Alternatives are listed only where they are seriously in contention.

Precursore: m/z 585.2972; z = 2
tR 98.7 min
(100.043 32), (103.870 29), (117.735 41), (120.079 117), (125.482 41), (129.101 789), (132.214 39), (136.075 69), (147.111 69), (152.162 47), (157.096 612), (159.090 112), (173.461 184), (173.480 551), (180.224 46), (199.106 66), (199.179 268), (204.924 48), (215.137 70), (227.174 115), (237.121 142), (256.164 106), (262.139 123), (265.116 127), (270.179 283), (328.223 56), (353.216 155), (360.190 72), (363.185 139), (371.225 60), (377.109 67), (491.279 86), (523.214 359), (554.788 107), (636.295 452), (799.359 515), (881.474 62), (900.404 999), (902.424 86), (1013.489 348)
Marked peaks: 147.11 is y1 +K; 262.14 is y2 +D; 363.19 is y3 +T; 523.21 is y4 +C[Carbamidomethyl]; 636.30 is y5 +L; 799.36 is y6 +Y; 900.40 is y7 +T; 1013.49 is y8 +L; 157.10 is b1 +[Carbamyl]-L; 270.18 is b2 +L; 371.23 is b3 +T; 353.22 is b3-18; 129.10 is a1; 215.14 is LT internal; 237.12 is TY-28 internal; 265.12 is TY internal; 377.11 is C[Carbamidomethyl]TD internal; 491.28 is LTYL internal; 136.08 is Y immonium
Sequences that fit: {"[Carbamyl]-LLTYLC[Carbamidomethyl]TDK": "90%"}
Mods: carbamylation on the N-terminus and carbamidomethylation on C6
Calculated mass: 1168.5798 Da
Matched intensity: 71%
Backbone bonds with an ion: 8 of 8
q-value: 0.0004
Source protein: Phosphorylase b kinase regulatory subunit (ROHU_015029, A0A498NR97)
Protein's organism: Labeo rohita

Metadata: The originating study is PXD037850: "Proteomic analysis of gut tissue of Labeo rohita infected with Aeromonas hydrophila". Sample species: Labeo rohita. Recorded for this sample: material: intestine tissue; treatment: vehicle (PBS injection); time: 48 hours post infection. Digestion protease: trypsin. The peptide ions were fragmented by HCD; the mass spectrometer was Orbitrap Fusion.